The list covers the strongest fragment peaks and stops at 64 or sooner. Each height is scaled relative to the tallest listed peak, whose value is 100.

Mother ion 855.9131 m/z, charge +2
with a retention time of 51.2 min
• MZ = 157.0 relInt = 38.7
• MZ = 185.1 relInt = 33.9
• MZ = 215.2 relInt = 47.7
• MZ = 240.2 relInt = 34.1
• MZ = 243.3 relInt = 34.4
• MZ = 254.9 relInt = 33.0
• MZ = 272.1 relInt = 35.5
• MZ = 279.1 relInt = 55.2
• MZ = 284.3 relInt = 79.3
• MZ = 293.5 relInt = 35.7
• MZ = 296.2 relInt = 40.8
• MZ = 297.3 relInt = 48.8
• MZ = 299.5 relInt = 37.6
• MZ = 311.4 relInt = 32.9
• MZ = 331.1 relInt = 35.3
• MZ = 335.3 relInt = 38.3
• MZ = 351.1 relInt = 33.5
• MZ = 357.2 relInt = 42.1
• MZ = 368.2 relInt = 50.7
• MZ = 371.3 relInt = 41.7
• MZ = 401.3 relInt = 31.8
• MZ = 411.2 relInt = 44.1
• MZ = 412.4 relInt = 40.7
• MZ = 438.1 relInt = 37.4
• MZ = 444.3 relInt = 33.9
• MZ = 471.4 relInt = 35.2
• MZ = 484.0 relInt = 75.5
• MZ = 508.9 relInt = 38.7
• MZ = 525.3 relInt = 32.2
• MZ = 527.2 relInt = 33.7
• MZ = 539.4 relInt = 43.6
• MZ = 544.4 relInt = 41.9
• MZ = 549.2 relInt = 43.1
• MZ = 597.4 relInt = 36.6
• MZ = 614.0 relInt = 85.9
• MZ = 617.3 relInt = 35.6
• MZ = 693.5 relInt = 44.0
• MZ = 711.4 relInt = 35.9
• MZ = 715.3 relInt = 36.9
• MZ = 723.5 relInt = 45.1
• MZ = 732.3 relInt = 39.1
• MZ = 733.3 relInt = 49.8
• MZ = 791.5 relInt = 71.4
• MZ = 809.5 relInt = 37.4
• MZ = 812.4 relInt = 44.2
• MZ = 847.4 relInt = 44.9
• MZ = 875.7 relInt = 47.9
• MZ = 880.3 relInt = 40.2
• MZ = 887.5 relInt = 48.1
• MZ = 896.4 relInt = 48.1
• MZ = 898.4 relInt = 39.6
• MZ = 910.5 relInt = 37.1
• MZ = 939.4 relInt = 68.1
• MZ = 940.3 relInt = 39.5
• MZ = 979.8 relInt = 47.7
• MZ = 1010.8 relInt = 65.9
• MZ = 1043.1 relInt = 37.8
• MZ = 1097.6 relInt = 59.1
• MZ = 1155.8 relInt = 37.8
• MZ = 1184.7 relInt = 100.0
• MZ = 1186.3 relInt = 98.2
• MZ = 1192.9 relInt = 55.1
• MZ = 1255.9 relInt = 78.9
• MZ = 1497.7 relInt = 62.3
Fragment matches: 939.4 = y9, 1010.8 = y10 +A, 1097.6 = y11 +S, 1184.7 = y12 +S, 1255.9 = y13 +A, 791.5 = y17++, 243.3 = b2 +EL, 527.2 = b6, 887.5 = b10, 296.2 = b3-H2O, 215.2 = a2, 940.3 = y9 M+1
Ranking:
#1 ELAAAASSADEGASVAYK (0.90)
Mods: none
Calculated monoisotopic mass: 1709.8108 Da
Error: +0.5 ppm
Intensity explained: 23%
Bonds covered: 8 of 17
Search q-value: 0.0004
Order taken from the database: E11-K18

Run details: The proteins were cleaved with trypsin. Fragmentation: HCD. The fragment scans are low resolution (about ±0.5 m/z).